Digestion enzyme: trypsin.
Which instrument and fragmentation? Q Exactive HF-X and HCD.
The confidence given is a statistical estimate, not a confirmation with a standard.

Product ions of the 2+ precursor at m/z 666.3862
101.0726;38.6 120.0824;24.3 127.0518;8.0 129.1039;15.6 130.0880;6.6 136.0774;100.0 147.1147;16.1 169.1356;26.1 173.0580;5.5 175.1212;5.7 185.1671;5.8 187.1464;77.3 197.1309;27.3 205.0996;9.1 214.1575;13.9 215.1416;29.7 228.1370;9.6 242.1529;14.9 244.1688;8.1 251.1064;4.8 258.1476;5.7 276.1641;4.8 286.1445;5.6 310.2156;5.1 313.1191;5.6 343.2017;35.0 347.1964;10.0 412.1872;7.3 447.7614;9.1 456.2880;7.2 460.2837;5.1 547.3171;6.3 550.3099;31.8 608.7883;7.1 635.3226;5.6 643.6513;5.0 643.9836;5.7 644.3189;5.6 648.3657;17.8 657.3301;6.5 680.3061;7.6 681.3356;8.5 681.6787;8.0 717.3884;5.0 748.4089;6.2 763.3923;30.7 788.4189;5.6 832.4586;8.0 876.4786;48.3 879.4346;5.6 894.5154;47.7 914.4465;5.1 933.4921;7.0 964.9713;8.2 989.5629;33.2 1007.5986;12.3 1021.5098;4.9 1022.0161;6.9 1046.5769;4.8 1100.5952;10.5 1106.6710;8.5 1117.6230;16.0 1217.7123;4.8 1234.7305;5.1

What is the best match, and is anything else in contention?
TLQILDSTLAEK
Match confidence: 0.99

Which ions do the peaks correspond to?
101.0726 is immonium Q, 129.1039 is y(1)-H2O, 130.0880 is y(1)-NH3, 147.1147 is y(1), 187.1464 is a(2), 197.1309 is b(2)-H2O, 214.1575 is int(LQ-CO), 215.1416 is b(2), 242.1529 is int(LQ), 258.1476 is y(2)-H2O, 343.2017 is b(3), 347.1964 is y(3), 456.2880 is b(4), 460.2837 is y(4), 550.3099 is y(10)-H2O++, 648.3657 is y(6), 763.3923 is y(7), 876.4786 is y(8), 989.5629 is y(9), 1100.5952 is y(10)-NH3, 1117.6230 is y(10)

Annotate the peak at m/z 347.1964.
Identity of m/z 347.1964: y(3) - the last 3 residues (AEK), charge 1+.

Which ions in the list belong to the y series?
y1, y3, y4, y6, y7, y8, y9 and y10.

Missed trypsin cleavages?
No site was missed.